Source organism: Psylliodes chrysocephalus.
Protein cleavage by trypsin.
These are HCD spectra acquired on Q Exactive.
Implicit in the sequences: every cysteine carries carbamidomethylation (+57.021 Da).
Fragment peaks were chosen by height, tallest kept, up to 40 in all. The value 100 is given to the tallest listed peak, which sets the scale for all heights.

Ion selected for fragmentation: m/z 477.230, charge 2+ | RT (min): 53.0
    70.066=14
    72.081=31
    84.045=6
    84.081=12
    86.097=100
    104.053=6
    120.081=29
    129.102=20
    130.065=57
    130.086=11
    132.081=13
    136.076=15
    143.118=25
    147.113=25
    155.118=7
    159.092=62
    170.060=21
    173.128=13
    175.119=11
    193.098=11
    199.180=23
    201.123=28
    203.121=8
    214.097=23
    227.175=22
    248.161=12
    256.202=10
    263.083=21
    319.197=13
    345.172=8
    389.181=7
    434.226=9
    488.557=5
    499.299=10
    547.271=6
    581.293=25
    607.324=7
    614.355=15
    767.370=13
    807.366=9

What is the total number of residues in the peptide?
Length: 7 residues.

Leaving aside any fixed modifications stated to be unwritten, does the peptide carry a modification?
No.

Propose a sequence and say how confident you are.
WWFDATK
Reliability: 0.99

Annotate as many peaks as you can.
immonium K-NH3 84.081 | immonium F 120.081 | y1-H2O 129.102 | y1-NH3 130.086 | y1 147.113 | immonium W 159.092 | y2 248.161 | y3 319.197 | a2 345.172 | y4 434.226 | y5 581.293 | y6 767.370